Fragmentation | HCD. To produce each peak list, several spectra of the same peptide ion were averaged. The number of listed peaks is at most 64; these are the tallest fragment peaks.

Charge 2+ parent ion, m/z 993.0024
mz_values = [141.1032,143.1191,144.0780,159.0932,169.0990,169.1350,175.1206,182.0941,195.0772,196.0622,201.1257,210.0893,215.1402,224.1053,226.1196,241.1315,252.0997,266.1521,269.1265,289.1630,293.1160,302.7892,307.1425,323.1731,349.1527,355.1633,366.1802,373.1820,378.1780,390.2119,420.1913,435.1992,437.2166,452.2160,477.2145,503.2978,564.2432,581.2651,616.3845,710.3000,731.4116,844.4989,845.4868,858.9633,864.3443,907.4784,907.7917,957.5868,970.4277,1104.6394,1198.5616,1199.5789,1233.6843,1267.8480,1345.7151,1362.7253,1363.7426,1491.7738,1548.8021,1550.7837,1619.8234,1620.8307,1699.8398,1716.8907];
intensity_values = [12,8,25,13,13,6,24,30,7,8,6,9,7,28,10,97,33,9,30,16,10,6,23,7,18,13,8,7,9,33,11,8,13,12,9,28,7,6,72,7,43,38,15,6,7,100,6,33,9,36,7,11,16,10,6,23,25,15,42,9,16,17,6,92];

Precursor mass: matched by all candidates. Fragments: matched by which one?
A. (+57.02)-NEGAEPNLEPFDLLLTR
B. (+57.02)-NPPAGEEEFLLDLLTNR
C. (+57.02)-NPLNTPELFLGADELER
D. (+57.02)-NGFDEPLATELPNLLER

B - (+57.02)-NPPAGEEEFLLDLLTNR. Counting the matched b and y ions gives 2 for A, 20 for B, 5 for C and 2 for D.

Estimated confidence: 99%
Interpreted peaks:
141.1032 → int(PA-CO)
144.0780 → a1
169.0990 → int(PA)
175.1206 → y1
215.1402 → int(LT)
226.1196 → int(PAG)
241.1315 → a2
252.0997 → b2-NH3
266.1521 → int(PPA)
269.1265 → b2
289.1630 → y2
323.1731 → int(PPAG)
349.1527 → b3-NH3
355.1633 → int(PAGE)
366.1802 → b3
373.1820 → y3-NH3
390.2119 → y3
420.1913 → b4-NH3
437.2166 → b4
452.2160 → int(PPAGE)
477.2145 → b5-NH3
503.2978 → y4
581.2651 → int(PPAGEE)
616.3845 → y5
731.4116 → y6
844.4989 → y7
858.9633 → y15 2+
864.3443 → b8-NH3
907.4784 → y16 2+
957.5868 → y8
1104.6394 → y9
1233.6843 → y10
1345.7151 → y11-NH3
1362.7253 → y11
1363.7426 → y11 isotope
1491.7738 → y12
1548.8021 → y13
1619.8234 → y14
1620.8307 → y14 isotope
1699.8398 → y15-NH3
1716.8907 → y15